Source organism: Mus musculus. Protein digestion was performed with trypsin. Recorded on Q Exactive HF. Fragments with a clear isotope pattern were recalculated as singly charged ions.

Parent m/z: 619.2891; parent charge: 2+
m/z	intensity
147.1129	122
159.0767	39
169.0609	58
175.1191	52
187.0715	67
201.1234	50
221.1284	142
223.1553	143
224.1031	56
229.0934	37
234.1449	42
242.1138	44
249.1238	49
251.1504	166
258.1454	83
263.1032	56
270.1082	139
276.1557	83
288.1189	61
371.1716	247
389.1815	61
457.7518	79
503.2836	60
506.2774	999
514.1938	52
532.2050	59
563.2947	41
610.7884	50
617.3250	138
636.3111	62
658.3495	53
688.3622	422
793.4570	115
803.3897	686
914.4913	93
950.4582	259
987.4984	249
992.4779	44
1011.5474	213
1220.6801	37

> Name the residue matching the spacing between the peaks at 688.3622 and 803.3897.
The difference is 115.0275, which corresponds to aspartate (D), residue mass 115.0269.

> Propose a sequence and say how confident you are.
EGTFDANNLEK (prob. 0.99)

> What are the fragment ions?
mz,ion
147.1129,y1
276.1557,y2
503.2836,y4
617.3250,y5
688.3622,y6
803.3897,y7
950.4582,y8
187.0715,b2
288.1189,b3
258.1454,y2-H2O
169.0609,b2-H2O
270.1082,b3-H2O
532.2050,b5-H2O
159.0767,a2
221.1284,internal TF-CO
229.0934,internal NN
249.1238,internal TF
263.1032,internal FD